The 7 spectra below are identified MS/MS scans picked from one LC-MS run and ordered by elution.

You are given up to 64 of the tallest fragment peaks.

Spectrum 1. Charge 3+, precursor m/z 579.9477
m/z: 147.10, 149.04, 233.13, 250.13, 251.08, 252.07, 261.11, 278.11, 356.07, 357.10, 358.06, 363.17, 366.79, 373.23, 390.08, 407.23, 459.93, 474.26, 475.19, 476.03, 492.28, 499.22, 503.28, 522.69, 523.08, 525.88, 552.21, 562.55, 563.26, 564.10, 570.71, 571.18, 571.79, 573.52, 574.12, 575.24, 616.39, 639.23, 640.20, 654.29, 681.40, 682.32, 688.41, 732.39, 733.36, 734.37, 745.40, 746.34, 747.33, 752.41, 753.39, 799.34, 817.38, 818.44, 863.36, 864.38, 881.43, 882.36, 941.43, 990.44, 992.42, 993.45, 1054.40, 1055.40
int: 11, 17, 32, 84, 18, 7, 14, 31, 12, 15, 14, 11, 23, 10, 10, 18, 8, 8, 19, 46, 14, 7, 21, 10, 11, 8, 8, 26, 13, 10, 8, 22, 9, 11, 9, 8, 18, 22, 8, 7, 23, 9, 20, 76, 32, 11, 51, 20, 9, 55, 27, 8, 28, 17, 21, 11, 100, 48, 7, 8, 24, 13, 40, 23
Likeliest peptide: RM[Oxidation]QALEPYPANESSK as its M+1 isotope
Reliability: almost certain, 98%
Competing matches: nothing close
Ion assignments:
732.39,y7
752.41,b13²⁺
745.40,b6
733.36,y7 isotope
992.42,y9
366.79,y7²⁺
503.28,b4 or b8²⁺
746.34,b6 isotope
616.39,b5
993.45,y9 isotope
147.10,y1
373.23,b6²⁺
552.21,b9²⁺ or y10-H2O²⁺

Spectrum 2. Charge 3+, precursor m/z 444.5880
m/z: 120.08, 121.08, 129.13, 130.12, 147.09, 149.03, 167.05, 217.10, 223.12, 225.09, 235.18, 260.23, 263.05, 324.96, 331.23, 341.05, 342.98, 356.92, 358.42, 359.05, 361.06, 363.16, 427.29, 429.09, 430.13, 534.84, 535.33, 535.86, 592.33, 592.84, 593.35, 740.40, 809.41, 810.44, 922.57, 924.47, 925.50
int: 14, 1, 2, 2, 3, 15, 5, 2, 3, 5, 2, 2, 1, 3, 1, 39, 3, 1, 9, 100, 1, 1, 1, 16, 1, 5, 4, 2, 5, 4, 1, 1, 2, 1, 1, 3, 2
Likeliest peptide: FDGSRQPVLAIK as its M+1 isotope
Reliability: highly likely, 90%
Competing matches: nothing close
Ion assignments:
120.08,imm F
592.33,y11²⁺
534.84,y10²⁺
924.47,y8
147.09,y1
925.50,y8 isotope

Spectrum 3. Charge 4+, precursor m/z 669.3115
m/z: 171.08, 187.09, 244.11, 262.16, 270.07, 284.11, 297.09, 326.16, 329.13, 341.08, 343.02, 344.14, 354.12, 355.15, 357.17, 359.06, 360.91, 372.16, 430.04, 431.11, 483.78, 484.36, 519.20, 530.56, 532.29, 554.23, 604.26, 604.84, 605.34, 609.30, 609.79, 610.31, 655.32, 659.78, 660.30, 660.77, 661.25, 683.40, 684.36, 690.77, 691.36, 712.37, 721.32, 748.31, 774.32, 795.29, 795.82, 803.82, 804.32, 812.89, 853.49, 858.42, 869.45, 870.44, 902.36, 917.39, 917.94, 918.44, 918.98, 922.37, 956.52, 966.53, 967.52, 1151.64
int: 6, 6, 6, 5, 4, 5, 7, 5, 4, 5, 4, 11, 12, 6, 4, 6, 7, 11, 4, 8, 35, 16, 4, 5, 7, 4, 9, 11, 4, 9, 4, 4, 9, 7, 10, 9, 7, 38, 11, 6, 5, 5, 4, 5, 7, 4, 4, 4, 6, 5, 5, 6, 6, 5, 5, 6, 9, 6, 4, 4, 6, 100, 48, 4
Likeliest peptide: PTM[Oxidation]ADELYNQDYPIHSVEDRHK
Reliability: highly likely, 85%
Competing matches: nothing close
Ion assignments:
684.36,y5
609.30,y10²⁺
532.29,b5
774.32,b7
869.45,y14²⁺
171.08,a2
690.77,y11²⁺
284.11,y2

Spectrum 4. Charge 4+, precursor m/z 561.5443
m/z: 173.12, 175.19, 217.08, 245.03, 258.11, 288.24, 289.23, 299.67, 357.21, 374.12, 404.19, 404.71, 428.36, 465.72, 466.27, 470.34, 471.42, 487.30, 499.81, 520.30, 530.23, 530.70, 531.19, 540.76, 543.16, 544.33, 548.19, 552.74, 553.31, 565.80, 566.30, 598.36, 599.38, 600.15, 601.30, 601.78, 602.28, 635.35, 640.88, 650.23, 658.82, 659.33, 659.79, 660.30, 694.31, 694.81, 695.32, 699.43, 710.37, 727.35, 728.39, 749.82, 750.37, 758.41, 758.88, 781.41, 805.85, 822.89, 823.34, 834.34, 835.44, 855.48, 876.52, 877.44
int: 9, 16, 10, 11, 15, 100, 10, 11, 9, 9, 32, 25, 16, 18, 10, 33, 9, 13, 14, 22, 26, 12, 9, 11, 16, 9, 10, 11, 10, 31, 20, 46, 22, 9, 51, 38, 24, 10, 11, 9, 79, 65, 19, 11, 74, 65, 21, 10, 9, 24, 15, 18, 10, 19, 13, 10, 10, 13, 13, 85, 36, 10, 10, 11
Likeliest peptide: IRSLQEQADAAEERAGTLQR as its M+1 isotope
Reliability: almost certain, 99%
Competing matches: nothing close
Ion assignments:
658.82,y12²⁺
694.31,y13²⁺
601.30,y11²⁺
598.36,b5
470.34,b4
565.80,y10²⁺
727.35,b6
599.38,b5 isotope
758.41,y14²⁺
428.36,b7²⁺
175.19,y1
822.89,y15²⁺
299.67,b5²⁺
855.48,b7
357.21,b3
710.37,b6-NH3 or y19³⁺
471.42,b4 isotope

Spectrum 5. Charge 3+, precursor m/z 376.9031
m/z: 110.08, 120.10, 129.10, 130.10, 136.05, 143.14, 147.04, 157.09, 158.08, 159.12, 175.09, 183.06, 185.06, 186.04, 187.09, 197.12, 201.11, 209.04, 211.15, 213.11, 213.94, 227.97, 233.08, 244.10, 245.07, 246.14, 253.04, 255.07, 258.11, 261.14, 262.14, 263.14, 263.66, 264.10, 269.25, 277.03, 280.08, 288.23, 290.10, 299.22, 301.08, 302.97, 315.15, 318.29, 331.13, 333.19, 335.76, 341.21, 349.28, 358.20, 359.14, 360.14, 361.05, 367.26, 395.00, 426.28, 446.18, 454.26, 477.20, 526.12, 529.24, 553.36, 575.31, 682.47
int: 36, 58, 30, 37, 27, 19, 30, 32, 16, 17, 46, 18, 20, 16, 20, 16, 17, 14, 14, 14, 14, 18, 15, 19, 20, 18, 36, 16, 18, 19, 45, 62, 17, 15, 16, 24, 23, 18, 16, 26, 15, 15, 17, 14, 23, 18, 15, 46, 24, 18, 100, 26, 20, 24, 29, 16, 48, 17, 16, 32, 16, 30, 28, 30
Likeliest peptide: ALRLVEAISR as its M+1 isotope
Reliability: almost certain, 99%
Competing matches: nothing close
Ion assignments:
446.18,y4
175.09,y1
341.21,b3
262.14,y2
157.09,a2 or y1-H2O
553.36,b5
682.47,b6
575.31,y5
245.07,y2-NH3
185.06,b2
244.10,y2-H2O
288.23,y5²⁺
358.20,y3-NH3
454.26,b4
477.20,b9²⁺

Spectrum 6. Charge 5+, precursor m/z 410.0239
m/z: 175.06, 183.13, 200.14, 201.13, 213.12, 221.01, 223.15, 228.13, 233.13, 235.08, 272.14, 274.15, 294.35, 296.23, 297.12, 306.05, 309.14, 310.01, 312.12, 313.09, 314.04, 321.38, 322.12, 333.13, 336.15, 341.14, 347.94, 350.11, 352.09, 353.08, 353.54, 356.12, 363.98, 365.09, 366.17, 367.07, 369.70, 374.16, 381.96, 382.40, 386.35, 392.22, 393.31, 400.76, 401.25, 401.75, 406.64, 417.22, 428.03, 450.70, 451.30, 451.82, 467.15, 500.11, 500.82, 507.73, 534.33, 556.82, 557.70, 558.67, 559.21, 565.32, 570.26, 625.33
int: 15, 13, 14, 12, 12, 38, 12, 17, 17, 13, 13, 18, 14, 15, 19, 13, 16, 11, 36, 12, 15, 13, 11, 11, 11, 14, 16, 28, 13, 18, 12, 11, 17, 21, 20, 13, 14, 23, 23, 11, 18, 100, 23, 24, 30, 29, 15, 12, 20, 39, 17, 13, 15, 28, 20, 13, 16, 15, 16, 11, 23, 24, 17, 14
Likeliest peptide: RTRDELEVIHLIEEHR as its M+1 isotope
Reliability: almost certain, 99%
Competing matches: nothing close
Ion assignments:
450.70,b7²⁺
221.01,y3²⁺
312.12,y2
386.35,b6²⁺ or a3
570.26,y4
556.82,b9²⁺
175.06,y1
625.33,b10²⁺

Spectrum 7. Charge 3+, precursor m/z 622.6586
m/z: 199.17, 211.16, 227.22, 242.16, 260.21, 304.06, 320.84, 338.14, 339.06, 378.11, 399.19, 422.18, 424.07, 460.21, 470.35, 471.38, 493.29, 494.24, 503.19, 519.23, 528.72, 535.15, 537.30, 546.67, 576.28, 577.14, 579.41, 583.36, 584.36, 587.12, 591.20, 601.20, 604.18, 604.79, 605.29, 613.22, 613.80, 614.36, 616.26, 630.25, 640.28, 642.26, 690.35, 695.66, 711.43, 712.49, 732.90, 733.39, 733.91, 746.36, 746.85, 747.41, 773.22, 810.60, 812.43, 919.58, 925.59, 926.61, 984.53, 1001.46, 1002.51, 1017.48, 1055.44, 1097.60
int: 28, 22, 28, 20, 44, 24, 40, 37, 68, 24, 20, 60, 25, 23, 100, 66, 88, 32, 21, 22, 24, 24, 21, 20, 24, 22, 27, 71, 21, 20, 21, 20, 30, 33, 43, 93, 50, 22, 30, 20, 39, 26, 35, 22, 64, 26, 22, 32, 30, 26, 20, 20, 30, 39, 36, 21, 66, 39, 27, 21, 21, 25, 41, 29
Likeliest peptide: HGAGVAM[Oxidation]DGQDVQLPLLK as its M+1 isotope
Reliability: almost certain, 99%
Competing matches: nothing close
Ion assignments:
470.35,y4
613.22,y11²⁺
493.29,b6
583.36,y5
925.59,y8
711.43,y6
422.18,b5
260.21,y2
1055.44,b11
320.84,b7²⁺
926.61,y8 isotope
640.28,b7
810.60,y7
812.43,b9
494.24,b6 isotope
642.26,b13²⁺
712.49,y6 isotope
378.11,b8²⁺
584.36,y5 isotope
242.16,y2-H2O
746.85,b15²⁺

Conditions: The sample was prepared from Homo sapiens. Guanidine hydrochloride lysis, LysC/trypsin digestion, C18 desalting; label-free DDA on EASY-nLC 1200 with 50-cm C18 column coupled to Orbitrap Eclipse, HCD fragmentation with ion trap detection. The digestion used trypsin. Spectra were recorded on Orbitrap Eclipse using HCD fragmentation. The fragment scans are low resolution (about ±0.5 m/z).